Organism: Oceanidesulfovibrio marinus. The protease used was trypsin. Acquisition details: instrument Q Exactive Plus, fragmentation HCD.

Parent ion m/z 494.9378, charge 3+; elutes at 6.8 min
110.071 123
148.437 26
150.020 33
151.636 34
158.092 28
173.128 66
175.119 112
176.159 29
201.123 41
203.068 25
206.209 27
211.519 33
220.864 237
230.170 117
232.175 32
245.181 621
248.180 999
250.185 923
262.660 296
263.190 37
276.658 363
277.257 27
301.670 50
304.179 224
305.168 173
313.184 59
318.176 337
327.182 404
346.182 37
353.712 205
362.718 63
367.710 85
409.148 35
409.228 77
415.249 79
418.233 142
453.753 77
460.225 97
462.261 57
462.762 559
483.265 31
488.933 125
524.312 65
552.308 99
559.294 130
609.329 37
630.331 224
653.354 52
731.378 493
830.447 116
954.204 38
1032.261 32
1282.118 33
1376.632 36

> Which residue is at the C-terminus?
R (arginine).

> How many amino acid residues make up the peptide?
Number of residues: 12.

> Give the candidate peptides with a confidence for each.
  (tmt)-QGHTVTAVNNGR (very strong, 99%)

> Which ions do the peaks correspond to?
110.071 [immonium H] | 158.092 [y1-NH3] | 173.128 [internal TV-CO] | 175.119 [y1] | 201.123 [internal TV] | 230.170 [cleaved tag] | 276.658 [b3++] | 318.176 [b4-H2O++] | 327.182 [b4++] | 346.182 [y3] | 367.710 [b5-H2O++] | 415.249 [b2] | 418.233 [b6-H2O++] | 453.753 [b7-H2O++] | 460.225 [y4] | 462.762 [b7++] | 488.933 [prec-H2O+++] | 524.312 [a3] | 552.308 [b3] | 559.294 [y5] | 630.331 [y6] | 653.354 [b4] | 731.378 [y7] | 830.447 [y8]

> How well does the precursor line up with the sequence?
From the calculated m/z, 494.9373, an error of +0.9 ppm follows.

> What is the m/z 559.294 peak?
The peak at m/z 559.294 belongs to y5, i.e. the last 5 residues (VNNGR), charge 1+.